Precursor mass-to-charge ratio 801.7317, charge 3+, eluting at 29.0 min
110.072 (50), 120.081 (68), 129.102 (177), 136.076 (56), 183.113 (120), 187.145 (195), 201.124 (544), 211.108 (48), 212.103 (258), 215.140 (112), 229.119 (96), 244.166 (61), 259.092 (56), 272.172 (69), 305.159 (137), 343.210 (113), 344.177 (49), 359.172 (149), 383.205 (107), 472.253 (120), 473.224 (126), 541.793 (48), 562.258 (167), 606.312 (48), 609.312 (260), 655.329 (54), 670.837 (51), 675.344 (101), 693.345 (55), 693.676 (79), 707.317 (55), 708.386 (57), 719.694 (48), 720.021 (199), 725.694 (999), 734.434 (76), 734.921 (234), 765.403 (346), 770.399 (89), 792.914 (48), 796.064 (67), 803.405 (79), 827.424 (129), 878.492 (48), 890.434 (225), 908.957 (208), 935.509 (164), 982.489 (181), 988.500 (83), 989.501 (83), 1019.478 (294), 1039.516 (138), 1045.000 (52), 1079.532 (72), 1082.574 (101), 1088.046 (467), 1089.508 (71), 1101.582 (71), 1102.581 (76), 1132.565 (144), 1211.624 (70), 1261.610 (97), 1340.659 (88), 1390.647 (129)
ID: EVPNFYNAKEEFGIGVHEAPR
Assignment confidence: 99%
Other candidates: none
Matched intensity: 64%
Cleavages seen: 17 of 20
Protein's organism: Methanococcus maripaludis
Order not fixed by the main ion series: E1-V2, A8-K9, P20-R21
Peak annotations: 272.172 [y2]; 343.210 [y3]; 472.253 [y4]; 609.312 [y5]; 305.159 [y5(2+)]; 708.386 [y6]; 765.403 [y7]; 383.205 [y7(2+)]; 878.492 [y8]; 935.509 [y9]; 1082.574 [y10]; 541.793 [y10(2+)]; 1211.624 [y11]; 606.312 [y11(2+)]; 1340.659 [y12]; 670.837 [y12(2+)]; 770.399 [y14(2+)]; 827.424 [y15(2+)]; 908.957 [y16(2+)]; 982.489 [y17(2+)]; 1039.516 [y18(2+)]; 693.345 [y18(3+)]; 1088.046 [y19(2+)]; 725.694 [y19(3+)]; 229.119 [b2]; 1079.532 [y19-17(2+)]; 211.108 [b2-18]; 201.124 [a2]; 796.064 [parent-17(3+)]; 212.103 [PN internal]; 259.092 [EE internal]; 359.172 [PNF internal]; 707.317 [PNFYNA internal]; 110.072 [H immonium]; 120.081 [F immonium]; 136.076 [Y immonium]; 693.676 [y18(3+) 13C]

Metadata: The study covers Nitratidesulfovibrio vulgaris str. Hildenborough and Methanococcus maripaludis S2. Recorded for this sample: treatment: monoculture; material: whole cells; medium: CCMA medium, anaerobic, 37 °C; time: stationary phase. Peptides were produced with trypsin as the protease. Instrument used: Orbitrap Exploris 480. Fragmentation used: HCD.